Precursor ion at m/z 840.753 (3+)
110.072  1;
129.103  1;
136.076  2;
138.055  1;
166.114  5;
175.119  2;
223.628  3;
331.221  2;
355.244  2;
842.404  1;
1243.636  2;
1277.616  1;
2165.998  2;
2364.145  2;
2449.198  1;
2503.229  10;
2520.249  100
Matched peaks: 136.076 [Imm-Y], 166.114 [y_2²⁺], 175.119 [y_1], 223.628 [y_3²⁺], 331.221 [y_2], 355.244 [b_3], 1243.636 [b_11], 1277.616 [y_10], 2165.998 [y_18], 2364.145 [y_20], 2520.249 [parent]
Hits:
1) RVVPGTNYNLEIQC(pam)GMIDDRR - outside chance, 35%
2) something else - favoured, 65%
Observed mass: 2519.237 Da

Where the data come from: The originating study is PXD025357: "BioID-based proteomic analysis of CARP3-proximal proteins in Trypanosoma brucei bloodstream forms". Sample origin: Trypanosoma brucei. Peptides were produced with trypsin as the protease. Data acquired on Q Exactive. The peak lists were processed by MaxQuant, which moves fragments of known charge to their 1+ m/z.